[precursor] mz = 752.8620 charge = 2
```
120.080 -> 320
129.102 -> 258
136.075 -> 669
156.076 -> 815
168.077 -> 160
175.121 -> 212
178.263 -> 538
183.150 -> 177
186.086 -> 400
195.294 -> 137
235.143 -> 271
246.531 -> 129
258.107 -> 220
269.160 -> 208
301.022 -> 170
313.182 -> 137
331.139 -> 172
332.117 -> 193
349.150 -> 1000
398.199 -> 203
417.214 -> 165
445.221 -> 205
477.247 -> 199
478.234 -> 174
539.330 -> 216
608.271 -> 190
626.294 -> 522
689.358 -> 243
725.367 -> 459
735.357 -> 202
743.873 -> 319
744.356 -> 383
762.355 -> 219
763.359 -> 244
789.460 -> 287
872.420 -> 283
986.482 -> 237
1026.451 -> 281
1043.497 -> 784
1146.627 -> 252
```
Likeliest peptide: QGYLGNFVNNEIH
Match confidence: confident
Modifications: none
Molecular formula: C67H97N19O21
Calculated monoisotopic mass: 1503.7106 Da
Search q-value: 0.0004
Measured neutral mass: 1503.709 Da
Residues the ladder does not order: Q1-G2
Peak labels:
```
120.080 -> 320 [imm. F]
129.102 -> 258 [?]
136.075 -> 669 [imm. Y]
156.076 -> 815 [y1]
168.077 -> 160 [b2-H2O]
175.121 -> 212 [?]
178.263 -> 538 [?]
183.150 -> 177 [?]
186.086 -> 400 [b2]
195.294 -> 137 [?]
235.143 -> 271 [?]
246.531 -> 129 [?]
258.107 -> 220 [?]
269.160 -> 208 [y2]
301.022 -> 170 [?]
313.182 -> 137 [?]
331.139 -> 172 [b3-H2O]
332.117 -> 193 [?]
349.150 -> 1000 [b3]
398.199 -> 203 [y3]
417.214 -> 165 [?]
445.221 -> 205 [?]
477.247 -> 199 [?]
478.234 -> 174 [?]
539.330 -> 216 [?]
608.271 -> 190 [y5-H2O]
626.294 -> 522 [y5]
689.358 -> 243 [?]
725.367 -> 459 [y6]
735.357 -> 202 [?]
743.873 -> 319 [?]
744.356 -> 383 [precursor-NH3^2]
762.355 -> 219 [b7-H2O]
763.359 -> 244 [?]
789.460 -> 287 [?]
872.420 -> 283 [y7]
986.482 -> 237 [y8]
1026.451 -> 281 [y9-NH3]
1043.497 -> 784 [y9]
1146.627 -> 252 [?]
```

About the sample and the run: Sample conditions: organism: Saccharomyces cerevisiae. Protease for the digest: trypsin. The spectra were recorded with HCD fragmentation.